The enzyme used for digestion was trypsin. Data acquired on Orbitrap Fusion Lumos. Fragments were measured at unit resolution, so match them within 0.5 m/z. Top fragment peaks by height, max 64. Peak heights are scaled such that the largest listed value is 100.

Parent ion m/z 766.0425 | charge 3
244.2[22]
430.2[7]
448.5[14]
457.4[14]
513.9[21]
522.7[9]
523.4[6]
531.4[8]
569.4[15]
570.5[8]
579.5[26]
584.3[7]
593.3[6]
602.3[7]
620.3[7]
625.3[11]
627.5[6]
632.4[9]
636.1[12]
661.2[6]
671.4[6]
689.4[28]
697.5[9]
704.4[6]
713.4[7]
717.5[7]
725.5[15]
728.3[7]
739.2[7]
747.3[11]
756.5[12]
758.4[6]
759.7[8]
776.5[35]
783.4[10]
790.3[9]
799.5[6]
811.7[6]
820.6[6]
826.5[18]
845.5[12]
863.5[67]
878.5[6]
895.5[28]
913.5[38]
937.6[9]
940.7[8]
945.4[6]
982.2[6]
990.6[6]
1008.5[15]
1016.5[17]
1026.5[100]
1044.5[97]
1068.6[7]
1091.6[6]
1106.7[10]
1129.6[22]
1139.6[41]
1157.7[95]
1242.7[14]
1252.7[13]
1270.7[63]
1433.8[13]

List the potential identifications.
  RLPSDQESMLLYSSGTTGEPK - 0.99

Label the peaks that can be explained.
y2 244.2; y4 430.2; b8++ 457.4; y10++ 513.9; b9++ 522.7; y5 531.4; b5 569.4; b10++ 579.5; y6 632.4; b11++ 636.1; y7-H2O 671.4; y7 689.4; b6 697.5; b12++ 717.5; y8-H2O 758.4; y8 776.5; b7 826.5; y9-H2O 845.5; y9 863.5; b8-H2O 895.5; b8 913.5; y10-H2O 1008.5; a9 1016.5; y10 1026.5; b9 1044.5; y11 1139.6; b10 1157.7; y12 1252.7; b11 1270.7; b12 1433.8

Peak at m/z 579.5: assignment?
The peak at m/z 579.5 is assigned to b10++, which represents the first 10 residues (RLPSDQESML), charge 2+.